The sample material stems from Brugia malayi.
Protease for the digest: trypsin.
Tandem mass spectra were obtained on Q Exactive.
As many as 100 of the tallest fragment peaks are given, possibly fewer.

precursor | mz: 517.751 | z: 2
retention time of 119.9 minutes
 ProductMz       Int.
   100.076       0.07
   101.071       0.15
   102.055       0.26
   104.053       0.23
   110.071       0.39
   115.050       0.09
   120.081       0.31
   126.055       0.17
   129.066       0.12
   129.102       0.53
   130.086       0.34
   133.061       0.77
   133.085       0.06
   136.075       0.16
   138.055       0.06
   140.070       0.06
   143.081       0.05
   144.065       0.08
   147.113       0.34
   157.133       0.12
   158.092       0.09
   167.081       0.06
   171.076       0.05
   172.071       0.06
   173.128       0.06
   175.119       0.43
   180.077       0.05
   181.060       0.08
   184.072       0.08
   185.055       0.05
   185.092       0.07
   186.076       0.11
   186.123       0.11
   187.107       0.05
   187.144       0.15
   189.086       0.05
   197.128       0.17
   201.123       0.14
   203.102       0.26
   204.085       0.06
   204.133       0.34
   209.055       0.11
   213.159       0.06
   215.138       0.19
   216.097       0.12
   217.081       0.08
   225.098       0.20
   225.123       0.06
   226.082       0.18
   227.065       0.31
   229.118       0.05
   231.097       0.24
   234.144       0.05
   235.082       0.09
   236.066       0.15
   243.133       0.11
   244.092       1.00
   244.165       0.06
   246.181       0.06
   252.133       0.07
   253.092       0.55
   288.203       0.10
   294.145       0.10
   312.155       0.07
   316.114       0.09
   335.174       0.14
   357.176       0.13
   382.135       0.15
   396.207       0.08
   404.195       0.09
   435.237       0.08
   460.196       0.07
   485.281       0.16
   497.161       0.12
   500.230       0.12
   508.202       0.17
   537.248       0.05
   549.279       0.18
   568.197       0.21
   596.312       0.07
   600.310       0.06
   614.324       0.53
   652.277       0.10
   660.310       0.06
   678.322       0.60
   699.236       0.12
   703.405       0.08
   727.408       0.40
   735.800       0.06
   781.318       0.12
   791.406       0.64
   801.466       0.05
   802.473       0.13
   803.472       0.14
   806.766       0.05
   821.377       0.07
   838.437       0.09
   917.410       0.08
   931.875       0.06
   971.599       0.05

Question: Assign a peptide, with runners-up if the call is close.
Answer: DQIENM[Oxidation]IR
Assignment confidence: high

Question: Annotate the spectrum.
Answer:
101.071  immonium Q
102.055  immonium E
104.053  immonium M
158.092  y1-NH3
175.119  y1
216.097  a2
226.082  b2-H2O
227.065  b2-NH3
244.092  b2
288.203  y2
357.176  b3
396.207  y6 2+
435.237  y3
485.281  y4-CH4SO
549.279  y4
614.324  y5-CH4SO
660.310  y5-H2O
678.322  y5
727.408  y6-CH4SO
791.406  y6

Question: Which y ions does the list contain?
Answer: y1, y2, y3, y4, y5 and y6.

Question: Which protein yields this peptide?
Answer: Bm13662, isoform a (bma-hsp-6, A0A0H5S7C6), residues 544 to 551 (other genes whose proteins hold it: 1).

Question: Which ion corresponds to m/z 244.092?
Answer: m/z: 244.092 | Ion: b2 | Description: the first 2 residues (DQ), charge 1+

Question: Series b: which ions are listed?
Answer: b2 and b3.